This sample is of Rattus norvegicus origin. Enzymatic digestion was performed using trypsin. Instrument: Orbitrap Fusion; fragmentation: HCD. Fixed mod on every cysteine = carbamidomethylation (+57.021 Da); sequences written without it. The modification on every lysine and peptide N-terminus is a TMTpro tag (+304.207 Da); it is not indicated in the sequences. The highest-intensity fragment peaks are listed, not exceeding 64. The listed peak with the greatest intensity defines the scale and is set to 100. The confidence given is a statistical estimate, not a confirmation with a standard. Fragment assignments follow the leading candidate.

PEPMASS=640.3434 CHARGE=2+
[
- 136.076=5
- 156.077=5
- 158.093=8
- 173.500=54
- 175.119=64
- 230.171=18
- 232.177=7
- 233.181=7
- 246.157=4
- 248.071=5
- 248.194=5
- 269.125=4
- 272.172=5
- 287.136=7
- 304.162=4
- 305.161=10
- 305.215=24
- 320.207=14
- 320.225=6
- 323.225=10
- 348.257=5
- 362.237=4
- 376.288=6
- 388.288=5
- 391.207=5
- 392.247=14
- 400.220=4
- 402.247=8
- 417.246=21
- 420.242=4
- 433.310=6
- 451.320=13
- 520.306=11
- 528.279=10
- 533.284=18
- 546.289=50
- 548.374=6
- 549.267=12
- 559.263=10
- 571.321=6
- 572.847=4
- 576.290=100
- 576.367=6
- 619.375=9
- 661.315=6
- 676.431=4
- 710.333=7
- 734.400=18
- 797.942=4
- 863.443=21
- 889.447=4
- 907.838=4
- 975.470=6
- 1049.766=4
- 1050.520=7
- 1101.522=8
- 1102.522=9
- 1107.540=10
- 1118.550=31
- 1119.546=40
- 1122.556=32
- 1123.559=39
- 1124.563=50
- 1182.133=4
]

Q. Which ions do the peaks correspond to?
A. {"175.12": "y_1+ +R", "304.16": "y_2+ +E", "417.25": "y_3+ +L", "546.29": "y_4+ +E", "661.32": "y_5+ +D", "392.25": "b_1+ +S", "520.31": "b_2+ +Q", "619.38": "b_3+ +V", "734.40": "b_4+ +D", "863.44": "b_5+ +E", "158.09": "y_1-NH3+", "287.14": "y_2-NH3+", "400.22": "y_3-NH3+", "528.28": "y_4-H2O+", "305.22": "cleaved tag"}

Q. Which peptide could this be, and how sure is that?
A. SQVDELER - 0.99

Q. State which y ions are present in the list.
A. y1, y2, y3, y4 and y5.